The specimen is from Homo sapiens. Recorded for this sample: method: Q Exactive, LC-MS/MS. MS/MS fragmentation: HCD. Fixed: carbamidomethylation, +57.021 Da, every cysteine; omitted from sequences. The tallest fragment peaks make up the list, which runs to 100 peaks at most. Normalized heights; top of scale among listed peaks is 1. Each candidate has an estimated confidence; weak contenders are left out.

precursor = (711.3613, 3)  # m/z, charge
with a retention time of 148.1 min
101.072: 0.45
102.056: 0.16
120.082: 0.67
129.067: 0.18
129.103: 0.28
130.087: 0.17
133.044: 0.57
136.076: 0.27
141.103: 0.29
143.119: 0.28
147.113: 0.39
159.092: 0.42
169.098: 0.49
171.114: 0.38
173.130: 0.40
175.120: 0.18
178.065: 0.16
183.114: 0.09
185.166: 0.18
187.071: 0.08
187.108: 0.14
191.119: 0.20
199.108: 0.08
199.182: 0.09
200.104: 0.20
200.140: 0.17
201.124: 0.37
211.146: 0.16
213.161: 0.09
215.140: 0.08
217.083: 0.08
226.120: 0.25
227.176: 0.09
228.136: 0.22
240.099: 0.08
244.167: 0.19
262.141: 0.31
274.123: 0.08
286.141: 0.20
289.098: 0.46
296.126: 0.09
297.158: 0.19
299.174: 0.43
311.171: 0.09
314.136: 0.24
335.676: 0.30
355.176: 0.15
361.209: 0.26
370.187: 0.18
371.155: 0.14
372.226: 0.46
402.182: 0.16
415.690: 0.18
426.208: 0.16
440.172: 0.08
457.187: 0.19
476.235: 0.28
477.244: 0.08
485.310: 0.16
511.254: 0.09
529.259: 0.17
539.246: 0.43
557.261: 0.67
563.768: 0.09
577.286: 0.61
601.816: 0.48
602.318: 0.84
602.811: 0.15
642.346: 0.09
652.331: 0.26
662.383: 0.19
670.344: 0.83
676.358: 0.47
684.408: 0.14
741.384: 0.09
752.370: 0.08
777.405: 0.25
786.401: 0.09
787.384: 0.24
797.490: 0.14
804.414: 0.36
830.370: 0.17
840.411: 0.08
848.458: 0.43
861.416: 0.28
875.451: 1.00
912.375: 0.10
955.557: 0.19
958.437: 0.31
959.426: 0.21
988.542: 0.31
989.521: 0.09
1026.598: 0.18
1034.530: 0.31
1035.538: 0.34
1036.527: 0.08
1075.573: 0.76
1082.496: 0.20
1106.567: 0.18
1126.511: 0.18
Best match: PTDGSVICQVSLAQVTDVDK
ID confidence: 0.99
Not ruled out: n/a
Mods: only the fixed ones
Monoisotopic mass: 2131.0467 Da
Precursor mass error: +7.2 ppm
Backbone bonds with an ion: 17 of 19
Source protein: Cytosolic 10-formyltetrahydrofolate dehydrogenase (ALDH1L1, O75891)
Location: 444-463
Protein's organism: Homo sapiens
Order not fixed by the main ion series: P1-T2, S5-V6
Assigned peaks: y1 = 147.113, y2 = 262.141, y3 = 361.209, y4 = 476.235, y5 = 577.286, y6 = 676.358, y7 = 804.414, y8 = 875.451, y9 = 988.542, y10 = 1075.573, b2 = 199.108, b3 = 314.136, b4 = 371.155, b6 = 557.261, b7 = 670.344, b8 = 830.370, b9 = 958.437, y1-H2O = 129.103, y1-NH3 = 130.087, y7-H2O = 786.401, y7-NH3 = 787.384, b3-H2O = 296.126, b5-H2O = 440.172, b6-H2O = 539.246, b7-H2O = 652.331, b11-H2O = 1126.511, a2 = 171.114, a3 = 286.141, a7 = 642.346, internal AQV = 299.174, internal ICQ = 402.182, immonium Q = 101.072, immonium C(cam) = 133.044